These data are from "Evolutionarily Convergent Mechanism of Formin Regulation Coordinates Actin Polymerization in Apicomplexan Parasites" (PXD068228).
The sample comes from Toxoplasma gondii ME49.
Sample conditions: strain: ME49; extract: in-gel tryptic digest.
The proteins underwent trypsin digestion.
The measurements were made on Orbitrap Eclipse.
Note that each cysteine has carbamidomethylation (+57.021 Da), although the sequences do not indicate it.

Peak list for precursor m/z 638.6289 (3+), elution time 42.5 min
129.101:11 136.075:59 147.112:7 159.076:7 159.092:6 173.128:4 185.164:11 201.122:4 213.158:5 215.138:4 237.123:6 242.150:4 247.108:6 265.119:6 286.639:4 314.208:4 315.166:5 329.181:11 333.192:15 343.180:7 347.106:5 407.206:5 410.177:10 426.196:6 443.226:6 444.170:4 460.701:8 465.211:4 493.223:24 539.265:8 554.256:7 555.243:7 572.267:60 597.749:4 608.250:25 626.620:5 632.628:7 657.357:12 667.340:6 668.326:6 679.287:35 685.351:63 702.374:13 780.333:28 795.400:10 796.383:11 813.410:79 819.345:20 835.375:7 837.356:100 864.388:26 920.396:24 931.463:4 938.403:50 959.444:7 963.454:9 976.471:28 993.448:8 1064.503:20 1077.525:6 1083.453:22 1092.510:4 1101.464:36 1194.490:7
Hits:
#1 KGEQEIQYTGTADCWK: confident
PTMs: only the fixed ones
Calculated monoisotopic mass: 1912.8625 Da
Precursor error: +1.2 ppm
Intensity explained: 84%
Cleavages seen: 13 of 15
Source protein: ADP/ATP translocase (TGME49_249900, A0A125YLS6)
Position in protein: 263-278
Residues the ladder does not order: K1-E3
Peak labels:
129.101 11 y1-H2O
136.075 59 Imm-Y
147.112 7 y1
159.076 7 int. TG
159.092 6 Imm-W
173.128 4 ?
185.164 11 ?
201.122 4 ?
213.158 5 ?
215.138 4 ?
237.123 6 int. YT-CO
242.150 4 int. IQ
247.108 6 int. YT-H2O
265.119 6 int. YT
286.639 4 b5²⁺
314.208 4 ?
315.166 5 b3
329.181 11 ?
333.192 15 y2
343.180 7 b6²⁺
347.106 5 ?
407.206 5 b7²⁺
410.177 10 y7-H2O²⁺
426.196 6 b4-NH3
443.226 6 b4
444.170 4 int. GEQE
460.701 8 y8-H2O²⁺
465.211 4 ?
493.223 24 y3
539.265 8 b9²⁺
554.256 7 b5-H2O
555.243 7 b5-NH3
572.267 60 b5
597.749 4 ?
608.250 25 y4
626.620 5 ?
632.628 7 prec-H2O³⁺
657.357 12 a6
667.340 6 b6-H2O
668.326 6 b6-NH3
679.287 35 y5
685.351 63 b6
702.374 13 ?
780.333 28 y6
795.400 10 b7-H2O
796.383 11 b7-NH3
813.410 79 b7
819.345 20 y7-H2O
835.375 7 ?
837.356 100 y7
864.388 26 ?
920.396 24 y8-H2O
931.463 4 ?
938.403 50 y8
959.444 7 b8-NH3
963.454 9 ?
976.471 28 b8
993.448 8 ?
1064.503 20 ?
1077.525 6 b9
1083.453 22 y9-H2O
1092.510 4 ?
1101.464 36 y9
1194.490 7 ?